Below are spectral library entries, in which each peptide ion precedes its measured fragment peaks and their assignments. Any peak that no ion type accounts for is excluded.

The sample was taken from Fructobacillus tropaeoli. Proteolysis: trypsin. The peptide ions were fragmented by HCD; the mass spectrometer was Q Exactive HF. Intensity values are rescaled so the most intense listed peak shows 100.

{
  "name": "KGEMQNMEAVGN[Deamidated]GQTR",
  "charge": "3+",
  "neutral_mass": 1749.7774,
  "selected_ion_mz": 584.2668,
  "mz": [72.081,84.045,84.081,87.056,101.072,102.055,104.053,129.103,143.118,157.097,158.092,171.112,173.056,175.120,186.088,187.071,201.087,243.109,259.140,261.091,276.165,315.166,375.135,404.227,444.220,446.208,461.247,559.248,574.260,576.275,615.285,616.269,633.296,671.281,688.308,732.366,803.401],
  "rel": [100,11,8,5,5,21,27,8,11,3,1,6,1,6,2,1,2,2,2,4,3,1,2,3,2,2,26,1,4,9,2,2,45,2,7,4,2],
  "assignment": ["Imm-V","Imm-E-18","Imm-K-17","Imm-N","Imm-Q","Imm-E","Imm-M","internal-VG-28","internal-AV-28","internal-VG","y1-17","internal-AV","internal-GN[Deamidated]","y1","internal-GQ","internal-GE","internal-EA","internal-QN","y2-17","internal-EM","y2","b3","internal-NME","y3","y4-17","b4","y4","y5-17","b5","y5","y6-18","y6-17","y6","b6-17","b6","y7","y8"]
}
Confidence in the match: 99%